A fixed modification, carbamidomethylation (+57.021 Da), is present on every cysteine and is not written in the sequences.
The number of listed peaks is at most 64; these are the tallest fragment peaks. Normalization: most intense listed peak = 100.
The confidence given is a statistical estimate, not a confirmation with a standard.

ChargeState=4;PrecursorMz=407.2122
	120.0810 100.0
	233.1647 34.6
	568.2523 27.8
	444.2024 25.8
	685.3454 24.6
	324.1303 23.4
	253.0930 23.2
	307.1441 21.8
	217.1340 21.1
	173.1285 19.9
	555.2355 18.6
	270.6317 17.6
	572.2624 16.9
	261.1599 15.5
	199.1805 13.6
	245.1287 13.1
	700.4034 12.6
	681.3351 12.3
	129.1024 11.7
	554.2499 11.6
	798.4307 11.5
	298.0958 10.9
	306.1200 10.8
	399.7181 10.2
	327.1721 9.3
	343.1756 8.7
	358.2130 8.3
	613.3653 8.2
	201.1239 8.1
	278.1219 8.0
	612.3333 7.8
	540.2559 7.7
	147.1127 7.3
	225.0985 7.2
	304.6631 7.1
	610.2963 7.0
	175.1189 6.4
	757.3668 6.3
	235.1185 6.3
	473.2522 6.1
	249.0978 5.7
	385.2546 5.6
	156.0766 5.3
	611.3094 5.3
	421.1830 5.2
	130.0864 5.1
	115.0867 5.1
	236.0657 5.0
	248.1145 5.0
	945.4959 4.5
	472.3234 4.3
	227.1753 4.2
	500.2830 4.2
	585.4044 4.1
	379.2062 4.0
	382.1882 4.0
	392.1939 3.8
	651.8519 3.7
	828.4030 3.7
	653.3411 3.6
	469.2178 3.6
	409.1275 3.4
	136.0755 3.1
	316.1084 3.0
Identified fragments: y1 147.1127, y2 307.1441, y3 444.2024, y4 572.2624, y5 685.3454, y5^2+ 343.1756, y6 798.4307, y6^2+ 399.7181, y7 945.4959, y7^2+ 473.2522, y10^2+ 651.8519, b3 324.1303, b4 421.1830, b5 568.2523, b6 681.3351, b7 828.4030, y1-H2O 129.1024, y1-NH3 130.0864, y4-H2O 554.2499, y4-NH3 555.2355, y4-NH3^2+ 278.1219, b3-H2O 306.1200, a5 540.2559, a6 653.3411, int. LI-CO 199.1805, int. PF-CO 217.1340, int. DH-CO 225.0985, int. LI 227.1753, int. FL-CO 233.1647, int. HP 235.1185, int. PF 245.1287, int. DH 253.0930, int. FL 261.1599, int. HC 298.0958, int. PFL 358.2130, int. IQH 379.2062, int. HPF 382.1882, F immonium 120.0810
Candidate: ADHPFLFLIQHCK [99%]
PTMs: only the fixed ones | Precursor mass error: +0.8 ppm | Explained intensity: 76% | Cleavages seen: 10 of 12 | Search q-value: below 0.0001 | From protein: Serpin domain-containing protein (NEMVEDRAFT_v1g122048, A7SKW7) | Position in protein: 347-359 | Order not shown by the fragments: A1-H3

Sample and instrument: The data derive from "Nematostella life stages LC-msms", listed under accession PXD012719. The sample material stems from Nematostella vectensis. Peptides were produced with trypsin as the protease. Acquisition: HCD on Q Exactive.